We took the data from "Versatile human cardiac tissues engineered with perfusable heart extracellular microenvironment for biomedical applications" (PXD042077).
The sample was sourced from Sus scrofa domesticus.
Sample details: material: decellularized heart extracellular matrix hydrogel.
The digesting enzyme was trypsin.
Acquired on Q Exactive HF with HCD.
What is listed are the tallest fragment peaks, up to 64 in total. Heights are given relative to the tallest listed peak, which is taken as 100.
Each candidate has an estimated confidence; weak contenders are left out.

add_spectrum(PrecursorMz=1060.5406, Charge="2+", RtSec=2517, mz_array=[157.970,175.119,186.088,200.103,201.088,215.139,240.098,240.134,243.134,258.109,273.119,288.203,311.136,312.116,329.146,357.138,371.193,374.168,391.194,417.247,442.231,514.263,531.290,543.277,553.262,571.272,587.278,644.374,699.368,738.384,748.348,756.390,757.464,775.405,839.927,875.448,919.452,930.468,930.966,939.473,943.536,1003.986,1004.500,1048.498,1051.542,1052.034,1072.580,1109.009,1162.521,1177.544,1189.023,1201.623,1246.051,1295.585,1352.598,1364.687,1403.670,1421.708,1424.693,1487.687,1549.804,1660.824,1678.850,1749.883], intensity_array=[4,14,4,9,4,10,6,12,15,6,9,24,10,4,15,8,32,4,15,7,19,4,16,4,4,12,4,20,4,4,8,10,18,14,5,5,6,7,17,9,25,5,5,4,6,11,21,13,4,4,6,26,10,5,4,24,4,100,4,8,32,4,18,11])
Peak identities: 175.119 (y1); 288.203 (y2); 417.247 (y3); 531.290 (y4); 644.374 (y5); 757.464 (y6); 943.536 (y7); 1072.580 (y8); 1201.623 (y9); 1364.687 (y10); 1421.708 (y11); 1549.804 (y12); 775.405 (y12²⁺); 1678.850 (y13); 839.927 (y13²⁺); 1749.883 (y14); 875.448 (y14²⁺); 939.473 (y15²⁺); 243.134 (b2); 371.193 (b3); 442.231 (b4); 571.272 (b5); 699.368 (b6); 756.390 (b7); 919.452 (b8); 1048.498 (b9); 1177.544 (b10); 514.263 (y4-NH3); 1660.824 (y13-H2O); 930.468 (y15-H2O²⁺); 930.966 (y15-NH3²⁺); 553.262 (b5-H2O); 738.384 (b7-H2O); 215.139 (a2); 543.277 (a5); 1051.542 (precursor-H2O²⁺); 1052.034 (precursor-NH3²⁺); 200.103 (internal-QA); 201.088 (internal-AE); 240.098 (internal-EQ-H2O); 258.109 (internal-EQ); 311.136 (internal-EQA-H2O); 329.146 (internal-EQA)
ID: LEQAEKGYEEWLLNEIR, 0.99
Mods: none; Chemical formula: C95H146N24O31; Calculated monoisotopic mass: 2119.0586 Da; Intensity explained: 81%; Bond coverage: 15 of 16; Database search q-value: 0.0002; Taxon: Sus scrofa